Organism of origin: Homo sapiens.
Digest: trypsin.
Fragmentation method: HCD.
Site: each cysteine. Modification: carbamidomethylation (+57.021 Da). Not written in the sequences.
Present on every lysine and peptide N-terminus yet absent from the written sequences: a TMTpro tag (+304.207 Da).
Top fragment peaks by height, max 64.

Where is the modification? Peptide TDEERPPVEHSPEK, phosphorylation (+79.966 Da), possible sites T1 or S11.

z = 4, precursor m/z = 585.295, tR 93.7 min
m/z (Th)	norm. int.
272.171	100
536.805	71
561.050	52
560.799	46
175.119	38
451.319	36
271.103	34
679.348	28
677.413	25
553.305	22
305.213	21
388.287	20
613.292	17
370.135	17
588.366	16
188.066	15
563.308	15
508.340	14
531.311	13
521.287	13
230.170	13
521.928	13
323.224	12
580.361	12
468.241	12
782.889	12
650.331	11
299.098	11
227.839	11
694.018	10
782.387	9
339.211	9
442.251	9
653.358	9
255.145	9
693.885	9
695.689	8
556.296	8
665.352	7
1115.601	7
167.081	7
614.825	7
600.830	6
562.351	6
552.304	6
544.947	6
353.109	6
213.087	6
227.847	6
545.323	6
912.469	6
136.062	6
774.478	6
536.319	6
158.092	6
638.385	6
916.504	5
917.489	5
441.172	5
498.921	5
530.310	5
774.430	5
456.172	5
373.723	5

It is on S11, making the peptide TDEERPPVEHS(ph)PEK. There is a fit between b5++ at 468.241, b2 at 521.287 and b9++ at 679.348 and S11, and none between b5++ at 468.241, b2 at 521.287 and b9++ at 679.348 and T1.

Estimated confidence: confident, 99%
Identified fragments:
  451.319 y1
  580.361 y2
  677.413 y3
  339.211 y3++
  521.287 b2
  650.331 b3
  468.241 b5++
  614.825 b8++
  679.348 b9++
  498.921 b10+++
  562.351 y2-H2O
  373.723 y4-H3PO4++
  442.251 y5-H3PO4++
  653.358 y9-H3PO4++
  782.387 b11-H3PO4++
  560.799 parent-H3PO4++++
  305.213 intact tag
  561.050 parent-H3PO4++++ isotope
  782.889 b11-H3PO4++ isotope